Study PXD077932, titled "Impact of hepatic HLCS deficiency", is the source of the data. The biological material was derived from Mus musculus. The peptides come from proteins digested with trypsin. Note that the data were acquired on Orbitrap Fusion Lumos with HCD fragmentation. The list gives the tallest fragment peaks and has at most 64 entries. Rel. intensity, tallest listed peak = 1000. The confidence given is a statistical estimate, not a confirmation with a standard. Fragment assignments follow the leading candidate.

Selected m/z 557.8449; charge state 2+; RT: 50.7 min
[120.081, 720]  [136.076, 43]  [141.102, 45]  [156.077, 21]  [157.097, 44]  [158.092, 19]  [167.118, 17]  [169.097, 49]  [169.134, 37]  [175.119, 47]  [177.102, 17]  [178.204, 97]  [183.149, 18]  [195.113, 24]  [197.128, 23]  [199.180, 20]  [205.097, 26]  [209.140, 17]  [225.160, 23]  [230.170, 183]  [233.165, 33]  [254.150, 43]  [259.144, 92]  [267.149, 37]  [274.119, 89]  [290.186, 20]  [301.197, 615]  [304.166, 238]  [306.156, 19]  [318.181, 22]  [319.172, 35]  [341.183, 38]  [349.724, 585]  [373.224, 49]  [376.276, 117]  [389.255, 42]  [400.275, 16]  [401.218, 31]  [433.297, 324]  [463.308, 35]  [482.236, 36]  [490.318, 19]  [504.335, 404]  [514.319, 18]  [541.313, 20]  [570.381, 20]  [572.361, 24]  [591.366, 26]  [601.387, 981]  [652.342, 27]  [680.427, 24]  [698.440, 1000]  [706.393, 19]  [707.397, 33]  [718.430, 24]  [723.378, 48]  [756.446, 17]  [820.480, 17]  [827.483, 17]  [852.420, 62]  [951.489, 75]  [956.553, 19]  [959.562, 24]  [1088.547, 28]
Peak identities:
376.276	y1 +K(+229.16)
433.297	y2 +G
504.335	y3 +A
601.387	y4 +P
301.197	y4 2+
698.440	y5 +P
349.724	y5 2+
157.097	b2 +VG
304.166	b3 +F
141.102	int PA-CO
167.118	int PP-CO
169.097	int PA
177.102	int GF-CO
195.113	int PP
205.097	int GF
318.181	int GFL
120.081	immonium F
230.170	tag ion
Ranking:
1) VGFLPPAGK(+229.16) (very high, 99%)
Modified residues: a TMT 6/10/11-plex tag on K9
Error: +0.3 ppm
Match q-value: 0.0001
Taxon: Mus musculus
Measured neutral mass: 1113.675 Da
Order taken from the database: V1-G2